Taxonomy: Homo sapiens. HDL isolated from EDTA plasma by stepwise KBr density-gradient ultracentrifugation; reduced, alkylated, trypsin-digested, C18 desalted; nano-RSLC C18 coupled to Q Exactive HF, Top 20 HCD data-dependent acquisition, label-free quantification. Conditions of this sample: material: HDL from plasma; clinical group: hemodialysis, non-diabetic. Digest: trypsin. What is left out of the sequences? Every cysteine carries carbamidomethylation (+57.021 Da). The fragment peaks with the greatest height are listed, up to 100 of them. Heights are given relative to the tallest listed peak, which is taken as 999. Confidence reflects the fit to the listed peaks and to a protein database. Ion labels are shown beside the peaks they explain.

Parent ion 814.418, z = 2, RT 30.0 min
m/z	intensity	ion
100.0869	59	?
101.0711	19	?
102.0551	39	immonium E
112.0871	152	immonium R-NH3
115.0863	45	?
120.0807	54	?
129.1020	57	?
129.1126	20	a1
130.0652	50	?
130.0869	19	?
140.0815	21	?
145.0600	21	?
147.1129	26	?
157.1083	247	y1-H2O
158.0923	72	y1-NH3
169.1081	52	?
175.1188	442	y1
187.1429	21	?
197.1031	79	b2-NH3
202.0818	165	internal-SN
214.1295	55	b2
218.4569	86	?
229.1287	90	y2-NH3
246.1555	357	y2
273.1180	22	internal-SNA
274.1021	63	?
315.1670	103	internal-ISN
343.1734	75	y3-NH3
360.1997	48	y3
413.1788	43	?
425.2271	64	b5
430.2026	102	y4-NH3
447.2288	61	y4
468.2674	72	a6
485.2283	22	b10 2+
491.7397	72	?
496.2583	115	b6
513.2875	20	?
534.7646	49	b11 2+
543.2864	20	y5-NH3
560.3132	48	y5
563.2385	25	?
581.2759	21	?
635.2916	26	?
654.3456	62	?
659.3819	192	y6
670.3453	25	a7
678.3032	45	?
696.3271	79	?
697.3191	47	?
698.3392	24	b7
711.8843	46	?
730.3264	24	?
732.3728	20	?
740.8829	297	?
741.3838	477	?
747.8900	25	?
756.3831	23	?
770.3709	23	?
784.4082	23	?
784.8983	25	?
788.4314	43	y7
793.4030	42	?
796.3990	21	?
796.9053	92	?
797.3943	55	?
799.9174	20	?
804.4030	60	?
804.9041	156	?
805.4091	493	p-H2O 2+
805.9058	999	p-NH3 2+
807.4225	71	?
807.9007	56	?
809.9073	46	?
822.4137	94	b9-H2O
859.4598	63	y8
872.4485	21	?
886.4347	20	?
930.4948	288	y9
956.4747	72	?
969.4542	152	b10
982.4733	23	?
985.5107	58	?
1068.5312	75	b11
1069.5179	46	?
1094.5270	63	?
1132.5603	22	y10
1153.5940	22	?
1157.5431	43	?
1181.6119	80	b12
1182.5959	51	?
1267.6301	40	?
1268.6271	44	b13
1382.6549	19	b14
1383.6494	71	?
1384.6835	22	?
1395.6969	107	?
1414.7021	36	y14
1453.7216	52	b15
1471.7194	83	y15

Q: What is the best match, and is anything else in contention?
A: RGPGGAW[Oxidation]AAEVISNAR [fairly high]

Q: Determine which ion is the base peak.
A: The annotation at m/z 805.9058 is p-NH3 2+, which stands for the whole peptide after loss of ammonia.

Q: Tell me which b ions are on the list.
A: b2, b5, b6, b7, b10, b11, b12, b13, b14 and b15.